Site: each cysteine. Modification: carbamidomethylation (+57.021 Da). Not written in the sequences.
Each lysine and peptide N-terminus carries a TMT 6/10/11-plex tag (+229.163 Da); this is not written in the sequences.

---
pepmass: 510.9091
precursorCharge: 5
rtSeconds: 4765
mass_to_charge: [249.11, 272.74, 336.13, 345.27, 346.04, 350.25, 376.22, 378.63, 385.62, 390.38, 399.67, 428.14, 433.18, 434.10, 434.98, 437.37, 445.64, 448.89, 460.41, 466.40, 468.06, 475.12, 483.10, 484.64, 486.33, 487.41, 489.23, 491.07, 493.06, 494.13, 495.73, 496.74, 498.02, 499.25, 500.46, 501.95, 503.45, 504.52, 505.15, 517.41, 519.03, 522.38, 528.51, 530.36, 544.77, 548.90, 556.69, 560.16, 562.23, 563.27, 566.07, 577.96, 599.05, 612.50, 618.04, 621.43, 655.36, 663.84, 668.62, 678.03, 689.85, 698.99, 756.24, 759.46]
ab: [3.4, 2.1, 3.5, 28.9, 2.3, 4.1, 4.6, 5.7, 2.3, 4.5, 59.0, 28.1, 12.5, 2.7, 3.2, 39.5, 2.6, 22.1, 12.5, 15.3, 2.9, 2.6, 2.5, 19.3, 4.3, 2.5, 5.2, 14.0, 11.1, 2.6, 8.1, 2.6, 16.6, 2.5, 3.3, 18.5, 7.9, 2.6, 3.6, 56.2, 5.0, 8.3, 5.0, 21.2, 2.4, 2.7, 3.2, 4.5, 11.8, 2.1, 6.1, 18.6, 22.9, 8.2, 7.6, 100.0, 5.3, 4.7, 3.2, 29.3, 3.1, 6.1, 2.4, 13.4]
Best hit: VKPLHYISWLVGHEGK [0.99]
Mods: only the fixed ones; Elemental formula: C113[13C]12H195N26[15N]3O27; Monoisotopic mass: 2549.5091 Da; Error: +0.0 ppm; Intensity explained: 42%; Protein: Nardilysin (Nrdc, Q8BHG1); Protein's organism: Mus musculus; Order taken from the database: V1-L4, W9-H13
Ion assignments:
  376.22 y1
  433.18 y2
  562.23 y3
  577.96 y8++
  621.43 y9++
  678.03 y10++
  759.46 y11++
  448.89 b4++
  517.41 b5++
  466.40 b8+++
  599.05 b6++ or b11+++
  434.10 y2 isotope
  563.27 y3 isotope

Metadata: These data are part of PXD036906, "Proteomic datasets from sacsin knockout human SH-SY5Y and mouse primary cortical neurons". This one is from Mus musculus. The digestion used trypsin. Frag. method: CID. Fragment m/z values are accurate only to about 0.5.